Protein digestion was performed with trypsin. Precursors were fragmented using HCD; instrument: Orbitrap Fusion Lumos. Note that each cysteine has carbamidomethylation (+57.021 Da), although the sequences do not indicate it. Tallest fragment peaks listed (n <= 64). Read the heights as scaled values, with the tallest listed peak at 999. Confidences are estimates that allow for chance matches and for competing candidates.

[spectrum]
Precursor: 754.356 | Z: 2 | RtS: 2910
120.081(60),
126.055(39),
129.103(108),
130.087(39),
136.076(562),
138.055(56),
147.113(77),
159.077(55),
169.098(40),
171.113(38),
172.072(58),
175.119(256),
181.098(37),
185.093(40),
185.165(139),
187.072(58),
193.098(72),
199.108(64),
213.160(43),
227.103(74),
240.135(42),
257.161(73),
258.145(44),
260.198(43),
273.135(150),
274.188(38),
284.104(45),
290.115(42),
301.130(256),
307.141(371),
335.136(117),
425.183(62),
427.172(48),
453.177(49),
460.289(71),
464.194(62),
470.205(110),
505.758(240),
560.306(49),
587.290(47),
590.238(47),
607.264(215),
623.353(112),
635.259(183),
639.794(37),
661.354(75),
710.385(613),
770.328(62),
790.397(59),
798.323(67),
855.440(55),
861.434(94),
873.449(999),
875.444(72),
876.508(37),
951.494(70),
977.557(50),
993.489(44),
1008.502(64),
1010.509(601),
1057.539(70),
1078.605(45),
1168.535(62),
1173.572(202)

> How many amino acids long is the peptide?
13 residues in total.

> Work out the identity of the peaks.
175.119 [y1], 274.188 [y2], 460.289 [y4], 623.353 [y5], 710.385 [y6], 873.449 [y7], 1010.509 [y8], 505.758 [y8²⁺], 1173.572 [y9], 587.290 [y9²⁺], 172.072 [b3], 335.136 [b4], 635.259 [b6], 798.323 [b7], 257.161 [y2-NH3], 855.440 [y7-H2O], 993.489 [y8-NH3], 307.141 [a4], 607.264 [a6], 770.328 [a7], 273.135 [internal-YH-CO], 301.130 [internal-YH], 464.194 [internal-YYH], 136.076 [immonium Y]

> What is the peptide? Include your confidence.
{"GGGYYHYSYSVVR": "very strong"}

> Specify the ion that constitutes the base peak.
The signal at m/z 873.449 corresponds to y7, namely the last 7 residues (YSYSVVR), charge 1+.